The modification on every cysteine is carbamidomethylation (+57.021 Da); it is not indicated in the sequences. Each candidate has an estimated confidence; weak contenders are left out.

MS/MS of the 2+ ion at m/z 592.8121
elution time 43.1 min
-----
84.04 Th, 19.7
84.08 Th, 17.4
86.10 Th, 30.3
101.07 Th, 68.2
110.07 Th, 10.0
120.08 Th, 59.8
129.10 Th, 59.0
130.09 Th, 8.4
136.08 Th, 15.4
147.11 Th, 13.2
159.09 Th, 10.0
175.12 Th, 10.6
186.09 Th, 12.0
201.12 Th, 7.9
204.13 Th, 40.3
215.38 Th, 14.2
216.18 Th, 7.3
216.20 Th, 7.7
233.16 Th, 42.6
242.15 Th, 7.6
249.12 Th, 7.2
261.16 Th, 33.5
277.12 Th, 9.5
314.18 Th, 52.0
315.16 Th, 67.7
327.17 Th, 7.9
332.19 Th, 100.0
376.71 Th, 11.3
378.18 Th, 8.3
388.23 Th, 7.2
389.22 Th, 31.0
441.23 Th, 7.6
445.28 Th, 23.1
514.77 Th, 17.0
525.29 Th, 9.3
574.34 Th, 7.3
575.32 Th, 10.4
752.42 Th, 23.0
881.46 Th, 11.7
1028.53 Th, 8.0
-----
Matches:
#1 GVFEGGLHGGVR 0.99
Mods: none; Chemical formula: C52H81N17O15; Precursor mass error: -0.1 ppm; Explained intensity: 37%; Bond coverage: 6 of 11; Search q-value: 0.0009; Observed mass: 1183.610 Da; Stretches of unproven order: G1-V2, G5-L7, G9-V11
Matched peaks: {"175.12": "y1", "388.23": "y4", "525.29": "y5", "752.42": "y8", "376.71": "y8^2", "881.46": "y9", "441.23": "y9^2", "1028.53": "y10", "514.77": "y10^2", "314.18": "y3-17", "129.10": "a2", "84.04": "Imm-E-18", "86.10": "Imm-L/I", "110.07": "Imm-H", "120.08": "Imm-F"}

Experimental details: The sample was digested using trypsin. Spectra from Q Exactive HF-X, fragmentation method HCD.